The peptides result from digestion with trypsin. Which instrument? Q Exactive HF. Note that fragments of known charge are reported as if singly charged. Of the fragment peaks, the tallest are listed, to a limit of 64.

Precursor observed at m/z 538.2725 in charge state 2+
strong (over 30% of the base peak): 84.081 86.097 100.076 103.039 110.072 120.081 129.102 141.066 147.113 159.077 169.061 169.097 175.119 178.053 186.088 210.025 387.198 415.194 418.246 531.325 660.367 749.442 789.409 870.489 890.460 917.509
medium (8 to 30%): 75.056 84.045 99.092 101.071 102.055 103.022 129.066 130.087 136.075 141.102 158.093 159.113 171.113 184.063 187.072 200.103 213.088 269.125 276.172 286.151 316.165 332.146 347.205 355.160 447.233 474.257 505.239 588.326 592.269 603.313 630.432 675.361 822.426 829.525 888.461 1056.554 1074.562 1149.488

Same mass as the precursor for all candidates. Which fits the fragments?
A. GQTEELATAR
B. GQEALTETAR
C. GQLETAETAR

Result: A, GQTEELATAR. A count of matched b and y ions gives 8 for A, 4 for B and 4 for C.

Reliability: 99%
Ions assigned:
86.097  imm(L/I)
175.119  y1
186.088  b2
890.460  y8
660.367  y6
169.061  b2-NH3
789.409  y7
531.325  y5
418.246  y4
158.093  a2
269.125  b3-H2O
84.045  imm(E-H2O)
102.055  imm(E)
347.205  y3
101.071  imm(Q)